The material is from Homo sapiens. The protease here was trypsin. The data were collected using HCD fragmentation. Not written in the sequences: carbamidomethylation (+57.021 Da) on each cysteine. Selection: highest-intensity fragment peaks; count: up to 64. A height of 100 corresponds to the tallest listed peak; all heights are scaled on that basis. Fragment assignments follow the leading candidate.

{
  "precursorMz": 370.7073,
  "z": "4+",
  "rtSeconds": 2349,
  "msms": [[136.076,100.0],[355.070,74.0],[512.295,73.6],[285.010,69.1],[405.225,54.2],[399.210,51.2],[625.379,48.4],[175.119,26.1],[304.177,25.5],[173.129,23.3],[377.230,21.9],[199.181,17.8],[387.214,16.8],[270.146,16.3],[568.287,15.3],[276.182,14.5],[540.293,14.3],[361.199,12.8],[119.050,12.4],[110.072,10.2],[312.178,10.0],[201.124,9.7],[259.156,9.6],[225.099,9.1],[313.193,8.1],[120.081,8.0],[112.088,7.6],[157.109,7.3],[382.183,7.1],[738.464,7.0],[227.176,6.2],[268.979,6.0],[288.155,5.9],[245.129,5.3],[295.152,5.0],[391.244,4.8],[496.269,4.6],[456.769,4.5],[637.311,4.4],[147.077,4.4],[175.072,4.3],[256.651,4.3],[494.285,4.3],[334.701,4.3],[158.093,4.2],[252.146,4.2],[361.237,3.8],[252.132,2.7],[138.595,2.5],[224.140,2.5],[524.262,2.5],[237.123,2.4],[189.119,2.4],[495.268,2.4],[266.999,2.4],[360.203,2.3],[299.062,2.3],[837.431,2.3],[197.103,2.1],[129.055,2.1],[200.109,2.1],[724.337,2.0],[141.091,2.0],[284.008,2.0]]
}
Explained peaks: 175.119 y_1+ +R, 312.178 y_2+ +H, 399.210 y_3+ +S, 200.109 y_3++, 512.295 y_4+ +L, 256.651 y_4++, 625.379 y_5+ +L, 313.193 y_5++, 738.464 y_6+ +L, 456.769 y_8++ +SS, 304.177 b_2+ +RF, 405.225 b_3+ +T, 568.287 b_4+ +Y, 157.109 y_1-H2O+, 158.093 y_1-NH3+, 295.152 y_2-NH3+, 382.183 y_3-NH3+, 494.285 y_4-H2O+, 495.268 y_4-NH3+, 387.214 b_3-H2O+, 637.311 b_5-H2O+, 724.337 b_6-H2O+, 837.431 b_7-H2O+, 276.182 a_2+, 377.230 a_3+, 540.293 a_4+, 147.077 int(SS-CO), 173.129 int(SL-CO), 175.072 int(SS), 197.103 int(SH-CO), 199.181 int(LL-CO), 201.124 int(SL), 225.099 int(SH), 227.176 int(LL), 270.146 int(SSL-H2O), 288.155 int(SSL), 110.072 immonium H, 112.088 immonium R-NH3, 120.081 immonium F, 136.076 immonium Y
Interpretation: RFTYSSLLLSHR, firm
Mods: none
Theoretical neutral mass: 1478.7994 Da
Precursor error: +0.5 ppm
Explained intensity: 73%
Bond coverage: 9 of 11
Source protein: Zinc finger protein 785 (ZNF785, A8K8V0)
Species: Homo sapiens
Residues the ladder does not order: R1-F2